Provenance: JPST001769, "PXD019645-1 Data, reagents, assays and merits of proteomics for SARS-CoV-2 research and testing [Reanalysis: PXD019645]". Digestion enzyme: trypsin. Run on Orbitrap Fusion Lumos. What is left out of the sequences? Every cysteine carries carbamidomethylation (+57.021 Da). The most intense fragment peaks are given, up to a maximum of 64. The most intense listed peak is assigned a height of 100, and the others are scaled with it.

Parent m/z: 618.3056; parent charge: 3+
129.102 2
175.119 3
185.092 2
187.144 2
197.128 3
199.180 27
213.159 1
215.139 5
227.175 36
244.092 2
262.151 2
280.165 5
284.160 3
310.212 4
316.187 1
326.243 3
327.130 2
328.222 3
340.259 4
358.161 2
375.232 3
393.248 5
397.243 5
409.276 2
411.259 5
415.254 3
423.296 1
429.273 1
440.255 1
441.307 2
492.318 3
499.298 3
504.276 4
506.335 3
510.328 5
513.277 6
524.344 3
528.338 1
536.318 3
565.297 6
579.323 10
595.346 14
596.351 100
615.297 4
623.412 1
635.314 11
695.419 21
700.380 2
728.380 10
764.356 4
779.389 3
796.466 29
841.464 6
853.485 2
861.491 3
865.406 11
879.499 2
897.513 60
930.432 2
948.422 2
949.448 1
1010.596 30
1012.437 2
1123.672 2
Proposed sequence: KEDLELIM(+15.99)TEMEISR (highly likely, 90%)
Monoisotopic mass: 1851.8958 Da; Error: -0.4 ppm; Share of listed intensity explained: 11%; Backbone bonds with an ion: 10 of 14; Precursor neutral mass: 1851.895 Da; Order taken from the database: K1-E5
Peak labels: 175.12 y1, 262.15 y2, 375.23 y3, 504.28 y4, 615.30 b5, 635.31 y5, 728.38 b6, 764.36 y6, 841.46 b7, 865.41 y7, 1012.44 y8